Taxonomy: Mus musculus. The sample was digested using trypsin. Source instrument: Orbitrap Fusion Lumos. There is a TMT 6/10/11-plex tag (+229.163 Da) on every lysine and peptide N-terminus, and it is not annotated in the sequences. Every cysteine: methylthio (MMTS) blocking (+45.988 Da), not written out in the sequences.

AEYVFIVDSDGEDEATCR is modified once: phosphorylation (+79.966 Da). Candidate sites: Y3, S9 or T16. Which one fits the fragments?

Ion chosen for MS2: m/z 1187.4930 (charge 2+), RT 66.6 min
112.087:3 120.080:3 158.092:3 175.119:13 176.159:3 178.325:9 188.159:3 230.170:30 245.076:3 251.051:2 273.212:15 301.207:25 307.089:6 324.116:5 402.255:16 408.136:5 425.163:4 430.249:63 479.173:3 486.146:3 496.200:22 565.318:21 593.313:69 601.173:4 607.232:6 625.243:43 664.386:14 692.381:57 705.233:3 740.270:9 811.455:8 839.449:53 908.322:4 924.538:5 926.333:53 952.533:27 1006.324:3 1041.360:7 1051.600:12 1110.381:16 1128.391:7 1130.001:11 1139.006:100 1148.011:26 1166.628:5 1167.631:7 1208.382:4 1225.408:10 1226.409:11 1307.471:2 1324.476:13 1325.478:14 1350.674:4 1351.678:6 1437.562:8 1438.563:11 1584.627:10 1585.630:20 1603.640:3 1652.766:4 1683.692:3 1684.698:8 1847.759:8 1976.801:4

Compatible with b(3) at 593.313, b(4) at 692.381 and b(5) at 839.449: S9. Not compatible: Y3. S9 accounts for y(4) at 496.200, y(5) at 625.243 and y(8) at 926.333, which T16 cannot do. The peptide is AEYVFIVDS(+79.97)DGEDEATCR, with the modification on S9.

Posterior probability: 99%
Fragment assignments: b(3) = 593.31; b(2) = 430.25; b(4) = 692.38; y(8) = 926.33; b(5) = 839.45; y(5) = 625.24; whole tag = 230.17; b(6) = 952.53; b(1) = 301.21; y(4) = 496.20; a(3) = 565.32; a(2) = 402.26; y(10)-98 = 1110.38; a(1) = 273.21; a(4) = 664.39; y(12)-98 13C = 1325.48; y(12)-98 = 1324.48; y(1) = 175.12; b(7) = 1051.60; y(11)-98 13C = 1226.41; y(13)-98 13C = 1438.56; y(11)-98 = 1225.41; y(14)-98 = 1584.63; y(6) = 740.27; y(13)-98 = 1437.56; a(5) = 811.46; b(8) 13C = 1167.63; y(9) = 1041.36; y(5)-18 = 607.23; y(2)-17 = 307.09; b(8) = 1166.63; y(2) = 324.12; a(6) = 924.54; y(3)-17 = 408.14; y(3) = 425.16; y(8)-18 = 908.32; b(10)-98 = 1350.67; y(1)-17 = 158.09; immonium F = 120.08; int(ED) = 245.08; y(4)-17 = 479.17; y(15)-98 = 1683.69; immonium R-17 = 112.09; int(TC) = 251.05